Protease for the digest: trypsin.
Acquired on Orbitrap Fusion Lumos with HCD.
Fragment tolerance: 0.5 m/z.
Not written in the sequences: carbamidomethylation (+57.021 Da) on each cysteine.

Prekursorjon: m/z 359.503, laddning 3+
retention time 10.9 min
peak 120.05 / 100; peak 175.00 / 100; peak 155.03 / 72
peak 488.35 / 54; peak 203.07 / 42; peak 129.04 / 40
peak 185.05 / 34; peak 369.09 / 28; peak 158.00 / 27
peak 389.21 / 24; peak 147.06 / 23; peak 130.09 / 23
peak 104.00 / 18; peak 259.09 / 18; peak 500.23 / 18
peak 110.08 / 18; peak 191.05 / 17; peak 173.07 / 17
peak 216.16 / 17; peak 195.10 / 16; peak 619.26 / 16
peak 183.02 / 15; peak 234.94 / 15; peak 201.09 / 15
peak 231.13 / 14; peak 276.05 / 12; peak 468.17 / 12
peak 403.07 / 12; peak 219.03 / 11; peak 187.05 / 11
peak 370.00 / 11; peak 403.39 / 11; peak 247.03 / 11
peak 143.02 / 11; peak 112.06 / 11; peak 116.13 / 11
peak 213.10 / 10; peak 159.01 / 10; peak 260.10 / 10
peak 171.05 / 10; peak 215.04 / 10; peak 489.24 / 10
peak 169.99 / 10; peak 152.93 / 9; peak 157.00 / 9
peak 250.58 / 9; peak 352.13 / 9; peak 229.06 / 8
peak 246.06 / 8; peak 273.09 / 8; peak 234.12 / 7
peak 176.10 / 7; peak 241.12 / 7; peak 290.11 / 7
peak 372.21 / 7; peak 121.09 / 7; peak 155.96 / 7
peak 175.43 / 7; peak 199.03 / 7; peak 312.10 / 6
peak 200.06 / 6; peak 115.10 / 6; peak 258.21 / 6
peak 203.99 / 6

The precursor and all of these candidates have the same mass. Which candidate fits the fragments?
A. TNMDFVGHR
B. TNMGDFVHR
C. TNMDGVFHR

A (TNMDFVGHR).

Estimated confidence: 0.95
Peaks accounted for: 104.00 -> Imm-M, 110.08 -> Imm-H, 120.05 -> Imm-F, 175.00 -> y(1), 185.05 -> y(3)++, 199.03 -> b(2)-NH3, 216.16 -> b(2), 312.10 -> y(2), 352.13 -> y(3)-NH3, 369.09 -> y(3), 468.17 -> y(4), 488.35 -> y(8)++